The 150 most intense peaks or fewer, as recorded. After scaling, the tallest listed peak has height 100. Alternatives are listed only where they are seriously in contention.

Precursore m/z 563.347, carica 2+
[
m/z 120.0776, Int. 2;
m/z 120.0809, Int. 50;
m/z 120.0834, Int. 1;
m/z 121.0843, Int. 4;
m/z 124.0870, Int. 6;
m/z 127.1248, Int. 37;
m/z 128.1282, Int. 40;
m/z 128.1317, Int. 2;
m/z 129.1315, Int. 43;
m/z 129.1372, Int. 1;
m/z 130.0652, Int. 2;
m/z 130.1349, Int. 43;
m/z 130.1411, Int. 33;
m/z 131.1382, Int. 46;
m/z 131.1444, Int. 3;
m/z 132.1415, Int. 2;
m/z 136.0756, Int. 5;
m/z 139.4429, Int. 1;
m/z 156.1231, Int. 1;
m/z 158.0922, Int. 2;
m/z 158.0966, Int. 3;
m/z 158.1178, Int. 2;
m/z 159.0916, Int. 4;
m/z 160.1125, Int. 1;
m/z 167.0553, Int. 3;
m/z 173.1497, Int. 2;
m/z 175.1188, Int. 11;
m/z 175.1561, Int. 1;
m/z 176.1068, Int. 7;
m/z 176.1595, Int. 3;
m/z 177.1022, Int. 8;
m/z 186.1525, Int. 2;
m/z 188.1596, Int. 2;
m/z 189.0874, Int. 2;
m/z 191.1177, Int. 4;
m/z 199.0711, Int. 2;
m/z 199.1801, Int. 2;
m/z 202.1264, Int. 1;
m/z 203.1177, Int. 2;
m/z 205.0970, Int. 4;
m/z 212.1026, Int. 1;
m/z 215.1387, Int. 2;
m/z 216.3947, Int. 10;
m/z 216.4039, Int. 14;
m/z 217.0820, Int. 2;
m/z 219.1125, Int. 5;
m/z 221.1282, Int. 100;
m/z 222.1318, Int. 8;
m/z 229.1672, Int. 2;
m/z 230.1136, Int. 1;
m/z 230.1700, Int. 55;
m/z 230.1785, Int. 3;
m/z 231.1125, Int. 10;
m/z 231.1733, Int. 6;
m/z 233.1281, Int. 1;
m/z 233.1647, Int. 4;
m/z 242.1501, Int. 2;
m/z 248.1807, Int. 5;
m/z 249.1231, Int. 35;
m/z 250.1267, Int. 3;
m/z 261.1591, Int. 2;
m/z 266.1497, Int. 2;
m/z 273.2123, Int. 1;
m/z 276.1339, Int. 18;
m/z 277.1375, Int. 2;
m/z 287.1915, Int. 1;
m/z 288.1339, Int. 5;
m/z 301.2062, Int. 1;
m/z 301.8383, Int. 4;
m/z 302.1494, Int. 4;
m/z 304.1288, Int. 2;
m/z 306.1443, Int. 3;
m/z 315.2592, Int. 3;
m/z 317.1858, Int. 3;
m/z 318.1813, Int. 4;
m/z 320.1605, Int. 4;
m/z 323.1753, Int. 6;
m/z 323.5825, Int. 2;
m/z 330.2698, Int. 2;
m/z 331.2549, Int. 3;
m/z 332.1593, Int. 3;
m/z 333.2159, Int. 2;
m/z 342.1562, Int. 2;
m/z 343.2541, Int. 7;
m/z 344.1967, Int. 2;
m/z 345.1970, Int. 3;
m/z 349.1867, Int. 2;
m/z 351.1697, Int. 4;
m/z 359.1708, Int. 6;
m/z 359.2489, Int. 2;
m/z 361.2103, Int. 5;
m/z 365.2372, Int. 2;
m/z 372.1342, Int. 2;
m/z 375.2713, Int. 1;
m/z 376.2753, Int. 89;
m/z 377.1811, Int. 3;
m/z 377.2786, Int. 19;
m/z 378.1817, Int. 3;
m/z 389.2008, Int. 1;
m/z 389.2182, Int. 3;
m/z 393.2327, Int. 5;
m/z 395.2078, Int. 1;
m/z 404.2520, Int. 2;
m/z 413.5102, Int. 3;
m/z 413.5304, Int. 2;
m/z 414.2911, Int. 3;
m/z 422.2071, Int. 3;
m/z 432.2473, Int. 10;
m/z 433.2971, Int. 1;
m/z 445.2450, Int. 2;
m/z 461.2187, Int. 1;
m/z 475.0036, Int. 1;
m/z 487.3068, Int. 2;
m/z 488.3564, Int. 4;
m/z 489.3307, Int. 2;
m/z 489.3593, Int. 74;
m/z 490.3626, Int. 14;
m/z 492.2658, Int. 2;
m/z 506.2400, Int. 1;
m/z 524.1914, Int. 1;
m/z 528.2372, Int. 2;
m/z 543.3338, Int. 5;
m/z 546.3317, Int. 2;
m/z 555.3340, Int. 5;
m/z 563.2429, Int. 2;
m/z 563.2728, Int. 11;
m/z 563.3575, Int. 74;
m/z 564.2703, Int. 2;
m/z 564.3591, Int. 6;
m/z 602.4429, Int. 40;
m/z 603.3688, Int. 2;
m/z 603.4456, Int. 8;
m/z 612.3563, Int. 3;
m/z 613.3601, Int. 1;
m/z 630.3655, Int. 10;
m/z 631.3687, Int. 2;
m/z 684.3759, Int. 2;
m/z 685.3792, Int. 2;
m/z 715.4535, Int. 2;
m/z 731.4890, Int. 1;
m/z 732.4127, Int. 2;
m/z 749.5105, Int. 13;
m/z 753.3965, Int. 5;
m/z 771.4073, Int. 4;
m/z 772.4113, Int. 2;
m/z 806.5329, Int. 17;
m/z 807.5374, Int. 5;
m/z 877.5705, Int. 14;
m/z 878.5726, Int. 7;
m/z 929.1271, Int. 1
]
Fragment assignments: [(120.0809, "imm F"), (121.0843, "imm F isotope"), (127.1248, "reporter"), (128.1282, "reporter"), (128.1317, "reporter"), (129.1315, "reporter"), (129.1372, "reporter"), (130.1349, "reporter"), (130.1411, "reporter"), (131.1382, "reporter"), (131.1444, "reporter"), (132.1415, "reporter isotope"), (177.1022, "int GF-CO"), (191.1177, "int FA-CO"), (205.0970, "int GF"), (219.1125, "int FA"), (221.1282, "a2+"), (222.1318, "a2+ isotope"), (230.1700, "cleaved tag"), (231.1125, "b2-H2O+"), (231.1733, "cleaved tag isotope"), (233.1647, "int FL-CO"), (249.1231, "b2+"), (250.1267, "b2+ isotope"), (261.1591, "int FL"), (276.1339, "int FAG"), (277.1375, "int FAG isotope"), (302.1494, "b3-H2O+"), (318.1813, "int GFL"), (320.1605, "b3+"), (349.1867, "a4+"), (359.1708, "b4-H2O+"), (359.2489, "y1-NH3+"), (376.2753, "y1+"), (377.1811, "b4+"), (377.2786, "y1+ isotope"), (389.2182, "int AGFL"), (489.3593, "y2+"), (490.3626, "y2+ isotope"), (506.2400, "b5-H2O+"), (602.4429, "y3+"), (603.4456, "y3+ isotope"), (732.4127, "b7-H2O+"), (749.5105, "y4+"), (806.5329, "y5+"), (807.5374, "y5+ isotope"), (877.5705, "y6+"), (878.5726, "y6+ isotope")]
Top hit: TFAGFLLK(+229.16), probability 0.99
Mods: a TMT 6/10/11-plex tag on K8
Formula: C53[13C]4H89N10[15N]O12
Explained intensity: 70%
Bond coverage: 6 of 7
Neutral mass: 1124.679 Da
Stretches of unproven order: T1-F2

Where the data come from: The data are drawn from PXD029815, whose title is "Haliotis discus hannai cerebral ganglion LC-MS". The sample comes from Haliotis discus hannai. Digested with trypsin. Precursors were fragmented using HCD; instrument: LTQ FT.